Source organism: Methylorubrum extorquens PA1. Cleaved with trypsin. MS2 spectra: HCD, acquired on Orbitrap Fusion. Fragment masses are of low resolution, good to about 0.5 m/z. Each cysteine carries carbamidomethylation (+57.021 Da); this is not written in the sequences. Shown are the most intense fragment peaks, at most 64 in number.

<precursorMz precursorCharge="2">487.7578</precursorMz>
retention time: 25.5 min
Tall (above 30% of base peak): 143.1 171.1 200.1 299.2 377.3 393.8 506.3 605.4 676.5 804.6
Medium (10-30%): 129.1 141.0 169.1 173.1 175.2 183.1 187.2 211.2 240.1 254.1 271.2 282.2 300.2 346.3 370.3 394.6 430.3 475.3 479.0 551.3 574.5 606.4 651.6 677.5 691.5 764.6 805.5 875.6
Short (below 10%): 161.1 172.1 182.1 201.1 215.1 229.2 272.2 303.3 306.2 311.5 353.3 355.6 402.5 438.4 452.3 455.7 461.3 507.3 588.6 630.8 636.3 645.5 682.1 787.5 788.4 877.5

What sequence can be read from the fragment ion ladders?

The precursor has m/z 487.7578 and charge 2+, which gives a neutral mass of 973.501 Da.

The y ladder begins at 19.018 (water plus a proton) and is read from the C-terminus:
y1 175.2: +156.2 = R
y2 306.2: +131.0 = M
y3 377.3: +71.1 = A
y4 506.3: +129.0 = E
y5 605.4: +99.1 = V
y6 676.5: +71.1 = A
y7 804.6: +128.1 = K/Q
y8 875.6: +71.0 = A
MH+ minus the last y ion: 98.9 = V

b series, read from the N-terminus, starting from a proton (1.007):
b2 171.1: +170.1 = a gap consistent with A + V, or G + L/I
b3 299.2: +128.1 = K/Q
b4 370.3: +71.1 = A

Matched peptide: VAQAVEAMR. Calculated mass: 973.502 Da. The ladders do not distinguish K from Q.

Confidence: very high
Fragment matches:
143.1 → a2
171.1 → b2
175.2 → y1
271.2 → a3
282.2 → b3-17
299.2 → b3
303.3 → y5(2+)
306.2 → y2
353.3 → b4-17
370.3 → b4
377.3 → y3
438.4 → y8(2+)
452.3 → b5-17
479.0 → p-18(2+)
506.3 → y4
507.3 → y4 iso1
605.4 → y5
606.4 → y5 iso1
651.6 → b7-18
676.5 → y6
677.5 → y6 iso1
787.5 → y7-17
804.6 → y7
805.5 → y7 iso1
875.6 → y8